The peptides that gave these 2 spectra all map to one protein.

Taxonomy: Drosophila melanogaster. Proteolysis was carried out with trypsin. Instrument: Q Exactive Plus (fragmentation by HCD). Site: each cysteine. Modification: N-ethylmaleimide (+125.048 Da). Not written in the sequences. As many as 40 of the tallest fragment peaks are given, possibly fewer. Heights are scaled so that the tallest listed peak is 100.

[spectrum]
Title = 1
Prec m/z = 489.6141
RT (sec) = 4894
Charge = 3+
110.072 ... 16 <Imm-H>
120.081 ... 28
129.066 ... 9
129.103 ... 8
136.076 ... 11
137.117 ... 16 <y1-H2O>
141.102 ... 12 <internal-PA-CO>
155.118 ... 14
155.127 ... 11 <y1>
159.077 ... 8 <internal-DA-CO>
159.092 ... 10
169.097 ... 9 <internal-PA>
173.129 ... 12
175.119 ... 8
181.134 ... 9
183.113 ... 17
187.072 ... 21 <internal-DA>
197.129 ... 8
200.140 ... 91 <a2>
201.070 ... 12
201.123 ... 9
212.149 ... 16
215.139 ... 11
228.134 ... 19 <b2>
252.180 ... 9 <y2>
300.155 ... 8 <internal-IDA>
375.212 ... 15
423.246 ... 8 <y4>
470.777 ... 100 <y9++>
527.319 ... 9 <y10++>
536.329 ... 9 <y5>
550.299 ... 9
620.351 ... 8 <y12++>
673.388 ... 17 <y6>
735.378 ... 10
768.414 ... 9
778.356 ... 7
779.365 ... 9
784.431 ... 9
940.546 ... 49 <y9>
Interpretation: NIDALPAVHIGNPK(+8.01)
Est. probability: 99%

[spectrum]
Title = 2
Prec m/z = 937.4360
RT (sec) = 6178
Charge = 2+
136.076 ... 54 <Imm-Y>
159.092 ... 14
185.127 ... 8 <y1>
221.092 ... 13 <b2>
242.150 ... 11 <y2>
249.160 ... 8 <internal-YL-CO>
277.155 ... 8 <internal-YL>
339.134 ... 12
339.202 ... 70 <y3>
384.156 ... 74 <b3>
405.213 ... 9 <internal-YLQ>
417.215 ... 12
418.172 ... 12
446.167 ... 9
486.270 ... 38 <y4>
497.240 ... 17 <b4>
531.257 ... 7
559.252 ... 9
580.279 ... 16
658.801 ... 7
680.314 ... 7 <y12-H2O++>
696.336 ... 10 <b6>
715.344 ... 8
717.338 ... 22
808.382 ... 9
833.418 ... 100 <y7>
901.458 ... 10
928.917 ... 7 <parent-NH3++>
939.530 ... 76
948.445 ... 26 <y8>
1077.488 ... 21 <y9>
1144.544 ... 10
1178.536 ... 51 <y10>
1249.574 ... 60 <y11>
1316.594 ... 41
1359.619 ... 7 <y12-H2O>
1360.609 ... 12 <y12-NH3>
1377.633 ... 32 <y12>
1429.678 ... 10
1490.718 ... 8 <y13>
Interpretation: GYYLQATEDPSYFPGR(+10.01)
Est. probability: 99%

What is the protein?
Phenylalanine--tRNA ligase beta subunit (beta-PheRS, Q9VCA5).

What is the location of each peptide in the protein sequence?
NIDALPAVHIGNPK (428-441), GYYLQATEDPSYFPGR (532-547).

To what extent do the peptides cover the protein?
The peptides include 30 of the 589 residues of the protein (5%).